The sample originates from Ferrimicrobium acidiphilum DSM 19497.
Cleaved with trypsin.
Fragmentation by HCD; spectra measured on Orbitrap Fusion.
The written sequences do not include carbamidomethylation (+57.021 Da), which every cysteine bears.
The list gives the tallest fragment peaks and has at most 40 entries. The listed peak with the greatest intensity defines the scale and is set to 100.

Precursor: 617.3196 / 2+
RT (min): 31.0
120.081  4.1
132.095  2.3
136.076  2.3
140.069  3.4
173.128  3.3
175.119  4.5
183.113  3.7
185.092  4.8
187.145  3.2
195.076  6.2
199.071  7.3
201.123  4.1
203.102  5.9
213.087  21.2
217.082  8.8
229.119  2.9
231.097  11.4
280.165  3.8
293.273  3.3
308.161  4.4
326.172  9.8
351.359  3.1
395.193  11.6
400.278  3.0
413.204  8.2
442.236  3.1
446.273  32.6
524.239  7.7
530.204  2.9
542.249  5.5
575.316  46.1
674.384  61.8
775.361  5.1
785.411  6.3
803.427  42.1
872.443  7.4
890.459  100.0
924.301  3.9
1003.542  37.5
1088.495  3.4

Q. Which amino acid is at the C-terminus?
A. It is arginine (R).

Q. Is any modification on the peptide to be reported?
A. No.

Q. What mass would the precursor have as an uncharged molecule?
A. It comes to 1232.625 Da, via (m/z − 1.00728) × 2.

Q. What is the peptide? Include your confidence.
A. ETLSEVEGTLR
Assignment confidence: near certain, 99%
Other possibilities: -

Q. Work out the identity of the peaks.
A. 175.119 is y1, 446.273 is y4, 575.316 is y5, 674.384 is y6, 803.427 is y7, 890.459 is y8, 1003.542 is y9, 231.097 is b2, 785.411 is y7-H2O, 872.443 is y8-H2O, 213.087 is b2-H2O, 326.172 is b3-H2O, 413.204 is b4-H2O, 542.249 is b5-H2O, 203.102 is a2, 173.128 is internal-LS-CO, 183.113 is internal-LS-H2O, 199.071 is internal-SE-H2O, 201.123 is internal-LS, 217.082 is internal-SE, 229.119 is internal-EV

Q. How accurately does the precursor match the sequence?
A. Theoretical m/z = 617.3197, thus error = -0.2 ppm.

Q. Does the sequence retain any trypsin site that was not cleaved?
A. None.

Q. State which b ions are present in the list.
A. b2.

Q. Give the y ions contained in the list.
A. y1, y4, y5, y6, y7, y8 and y9.